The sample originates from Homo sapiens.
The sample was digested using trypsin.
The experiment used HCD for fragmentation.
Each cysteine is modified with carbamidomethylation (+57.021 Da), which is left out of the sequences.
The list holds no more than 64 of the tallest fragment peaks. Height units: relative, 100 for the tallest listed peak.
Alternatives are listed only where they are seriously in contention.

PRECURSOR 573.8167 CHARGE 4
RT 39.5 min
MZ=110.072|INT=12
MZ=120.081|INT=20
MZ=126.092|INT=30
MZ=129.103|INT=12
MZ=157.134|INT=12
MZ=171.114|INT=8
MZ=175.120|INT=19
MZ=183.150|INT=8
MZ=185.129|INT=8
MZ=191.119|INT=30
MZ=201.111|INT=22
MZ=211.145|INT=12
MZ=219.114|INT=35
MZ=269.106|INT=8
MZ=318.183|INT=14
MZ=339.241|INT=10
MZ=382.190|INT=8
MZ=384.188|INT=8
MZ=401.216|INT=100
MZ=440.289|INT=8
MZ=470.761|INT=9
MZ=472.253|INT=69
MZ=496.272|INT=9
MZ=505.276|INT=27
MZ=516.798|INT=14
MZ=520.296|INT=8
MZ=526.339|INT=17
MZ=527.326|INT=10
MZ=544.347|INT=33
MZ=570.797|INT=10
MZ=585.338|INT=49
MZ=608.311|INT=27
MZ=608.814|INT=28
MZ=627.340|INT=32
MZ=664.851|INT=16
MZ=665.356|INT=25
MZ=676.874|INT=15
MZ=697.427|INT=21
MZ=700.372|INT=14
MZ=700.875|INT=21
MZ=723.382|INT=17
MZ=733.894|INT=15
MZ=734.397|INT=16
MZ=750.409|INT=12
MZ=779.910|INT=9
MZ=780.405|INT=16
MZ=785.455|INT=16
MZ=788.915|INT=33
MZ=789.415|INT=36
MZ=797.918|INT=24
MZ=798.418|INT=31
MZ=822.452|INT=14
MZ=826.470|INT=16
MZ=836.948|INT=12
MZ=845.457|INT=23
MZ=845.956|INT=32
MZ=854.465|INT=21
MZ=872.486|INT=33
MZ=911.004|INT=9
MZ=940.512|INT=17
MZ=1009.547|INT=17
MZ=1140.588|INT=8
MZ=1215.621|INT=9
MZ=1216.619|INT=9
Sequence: [Acetyl]-KPLTSKENVLMHSSILAPER
Match probability: 55%
Next best: KPLTSK[Acetyl]ENVLMHSSILAPER (prob. 40%)
Source protein: Uncharacterized protein C3orf62 (C3orf62, Q6ZUJ4)
Fragment matches under the best match: {"175.120": "y_1", "401.216": "y_3", "201.111": "y_3^2", "472.253": "y_4", "585.338": "y_5", "785.455": "y_7", "872.486": "y_8", "1009.547": "y_9", "505.276": "y_9^2", "1140.588": "y_10", "570.797": "y_10^2", "627.340": "y_11^2", "676.874": "y_12^2", "733.894": "y_13^2", "798.418": "y_14^2", "171.114": "b_1", "697.427": "b_6", "826.470": "b_7", "940.512": "b_8", "470.761": "b_8^2", "520.296": "b_9^2", "797.918": "b_14^2", "854.465": "b_15^2", "911.004": "b_16^2", "384.188": "y_3-17", "496.272": "y_9-18^2", "788.915": "b_14-18^2", "845.457": "b_15-18^2", "845.956": "b_15-17^2", "157.134": "internal LA-28", "183.150": "internal PL-28", "185.129": "internal LA", "211.145": "internal PL", "269.106": "internal MH", "382.190": "internal LMH", "110.072": "imm. H", "734.397": "y_13^2+i", "789.415": "b_14-18^2+i"}